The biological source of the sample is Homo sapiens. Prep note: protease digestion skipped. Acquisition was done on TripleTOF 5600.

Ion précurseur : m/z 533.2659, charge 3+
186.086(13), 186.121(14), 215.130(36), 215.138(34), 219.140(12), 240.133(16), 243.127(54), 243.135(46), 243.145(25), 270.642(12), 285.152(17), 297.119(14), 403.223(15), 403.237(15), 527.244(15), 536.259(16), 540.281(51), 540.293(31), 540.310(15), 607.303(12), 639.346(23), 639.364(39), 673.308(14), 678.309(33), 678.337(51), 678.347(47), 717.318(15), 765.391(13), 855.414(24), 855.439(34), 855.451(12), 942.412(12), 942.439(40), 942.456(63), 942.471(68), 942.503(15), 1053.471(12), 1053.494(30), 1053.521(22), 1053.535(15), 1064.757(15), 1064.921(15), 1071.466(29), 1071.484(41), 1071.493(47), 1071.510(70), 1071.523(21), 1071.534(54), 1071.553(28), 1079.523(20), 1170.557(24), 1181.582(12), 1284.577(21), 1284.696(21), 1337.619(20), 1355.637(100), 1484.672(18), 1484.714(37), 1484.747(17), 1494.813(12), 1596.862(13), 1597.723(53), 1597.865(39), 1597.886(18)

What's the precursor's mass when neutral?
The expression (m/z − 1.00728) × 3 evaluates to 1596.776 Da.

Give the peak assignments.
403.223 y(3)
540.293 y(4)
270.642 y(4)^2+
639.364 y(5)
855.439 y(7)
942.471 y(8)
1071.510 y(9)
536.259 y(9)^2+
1170.557 y(10)
1355.637 y(12)
678.337 y(12)^2+
1484.714 y(13)
243.135 b(2)
1053.494 y(9)-H2O
1337.619 y(12)-H2O
942.412 b(9)-NH3
215.138 a(2)
285.152 int ANV

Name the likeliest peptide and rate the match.
* IEANVESSEVHVER (prob. 99%)

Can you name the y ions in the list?
y3, y4, y5, y7, y8, y9, y10, y12 and y13.

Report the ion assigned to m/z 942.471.
mz=942.471; ion=y(8); description=the last 8 residues (SSEVHVER), charge 1+